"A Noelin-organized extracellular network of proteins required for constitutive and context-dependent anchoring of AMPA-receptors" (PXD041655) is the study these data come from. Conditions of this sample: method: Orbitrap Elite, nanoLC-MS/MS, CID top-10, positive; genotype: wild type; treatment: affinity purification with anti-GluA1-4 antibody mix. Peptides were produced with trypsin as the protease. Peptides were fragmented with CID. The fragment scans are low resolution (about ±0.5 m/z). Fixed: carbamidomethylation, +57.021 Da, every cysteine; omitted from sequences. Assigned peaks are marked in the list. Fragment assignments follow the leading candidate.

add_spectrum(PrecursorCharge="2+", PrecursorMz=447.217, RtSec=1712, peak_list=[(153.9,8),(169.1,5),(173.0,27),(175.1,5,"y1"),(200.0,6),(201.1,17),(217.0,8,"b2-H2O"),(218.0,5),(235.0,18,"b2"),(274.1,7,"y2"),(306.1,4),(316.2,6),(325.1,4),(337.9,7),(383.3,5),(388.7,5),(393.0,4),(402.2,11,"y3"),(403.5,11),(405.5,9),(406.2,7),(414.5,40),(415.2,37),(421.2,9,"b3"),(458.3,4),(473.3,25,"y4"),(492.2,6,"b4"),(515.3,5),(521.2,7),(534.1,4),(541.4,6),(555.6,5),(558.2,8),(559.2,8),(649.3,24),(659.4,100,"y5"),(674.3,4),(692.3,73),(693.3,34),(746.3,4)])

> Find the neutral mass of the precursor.
892.419 Da [(m/z − 1.00728) × 2].

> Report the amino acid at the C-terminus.
R, that is, arginine.

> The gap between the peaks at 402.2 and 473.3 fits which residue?
The difference is 71.1, which corresponds to alanine (A), residue mass 71.0.

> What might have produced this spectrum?
SM(ox)WAQVR
Chance of being right: 99%

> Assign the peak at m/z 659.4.
The annotation at m/z 659.4 is y5, which stands for the last 5 residues (WAQVR), charge 1+.

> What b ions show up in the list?
b2, b3 and b4.

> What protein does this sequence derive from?
Palmitoyl thioesterase CPT1C (Cpt1c, Q8BGD5, Mus musculus), residues 387 to 393; the same sequence is also encoded elsewhere (other genes: 1).